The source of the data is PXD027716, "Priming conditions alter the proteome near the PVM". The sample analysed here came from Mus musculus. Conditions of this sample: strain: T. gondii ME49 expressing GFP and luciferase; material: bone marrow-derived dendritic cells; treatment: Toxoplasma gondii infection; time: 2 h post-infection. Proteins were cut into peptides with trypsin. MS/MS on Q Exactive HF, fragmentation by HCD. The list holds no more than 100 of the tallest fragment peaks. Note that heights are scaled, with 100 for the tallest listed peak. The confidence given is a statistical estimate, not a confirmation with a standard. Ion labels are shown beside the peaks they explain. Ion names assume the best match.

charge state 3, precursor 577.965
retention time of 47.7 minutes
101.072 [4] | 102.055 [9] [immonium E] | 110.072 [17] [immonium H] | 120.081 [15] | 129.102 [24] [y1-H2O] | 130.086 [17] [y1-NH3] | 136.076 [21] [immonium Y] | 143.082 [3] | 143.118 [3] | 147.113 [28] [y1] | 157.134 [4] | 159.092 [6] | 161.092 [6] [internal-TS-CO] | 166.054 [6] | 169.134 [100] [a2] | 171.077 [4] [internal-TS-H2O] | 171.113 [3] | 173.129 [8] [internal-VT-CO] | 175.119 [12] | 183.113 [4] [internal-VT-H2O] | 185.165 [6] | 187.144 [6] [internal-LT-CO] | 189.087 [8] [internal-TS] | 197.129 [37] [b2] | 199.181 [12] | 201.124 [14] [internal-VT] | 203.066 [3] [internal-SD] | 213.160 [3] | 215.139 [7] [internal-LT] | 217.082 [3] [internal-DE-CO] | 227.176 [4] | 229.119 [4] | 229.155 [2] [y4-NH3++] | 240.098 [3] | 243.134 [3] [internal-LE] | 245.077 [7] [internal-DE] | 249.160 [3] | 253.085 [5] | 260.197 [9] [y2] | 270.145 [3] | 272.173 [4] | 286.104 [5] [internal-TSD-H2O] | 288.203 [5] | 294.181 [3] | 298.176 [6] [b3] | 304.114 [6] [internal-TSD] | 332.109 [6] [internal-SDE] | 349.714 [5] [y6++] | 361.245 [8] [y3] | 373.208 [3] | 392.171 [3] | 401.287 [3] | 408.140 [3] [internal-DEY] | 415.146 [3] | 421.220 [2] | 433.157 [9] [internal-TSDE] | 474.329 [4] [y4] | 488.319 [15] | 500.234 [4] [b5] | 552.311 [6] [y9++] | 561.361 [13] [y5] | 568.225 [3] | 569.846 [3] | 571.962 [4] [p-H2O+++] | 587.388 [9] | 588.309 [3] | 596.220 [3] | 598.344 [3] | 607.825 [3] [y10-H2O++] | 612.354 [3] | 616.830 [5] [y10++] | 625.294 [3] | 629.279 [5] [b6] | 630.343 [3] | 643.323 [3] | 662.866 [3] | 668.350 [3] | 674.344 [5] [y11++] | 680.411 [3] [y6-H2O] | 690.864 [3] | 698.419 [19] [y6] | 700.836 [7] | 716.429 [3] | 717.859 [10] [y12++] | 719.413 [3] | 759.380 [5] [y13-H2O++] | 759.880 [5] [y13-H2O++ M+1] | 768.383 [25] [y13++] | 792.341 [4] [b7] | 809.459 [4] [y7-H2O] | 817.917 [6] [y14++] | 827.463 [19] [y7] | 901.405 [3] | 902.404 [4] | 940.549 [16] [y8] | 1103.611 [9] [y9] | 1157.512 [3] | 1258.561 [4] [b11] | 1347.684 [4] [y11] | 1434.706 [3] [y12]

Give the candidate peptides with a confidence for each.
PVTSDEYLEHSLTLK (prob. 99%)

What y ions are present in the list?
y1, y2, y3, y4, y5, y6, y7, y8, y9, y10, y11, y12, y13 and y14.

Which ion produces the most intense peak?
The peak at m/z 169.134 is assigned to a2, which represents the first 2 residues (PV), charge 1+, minus CO.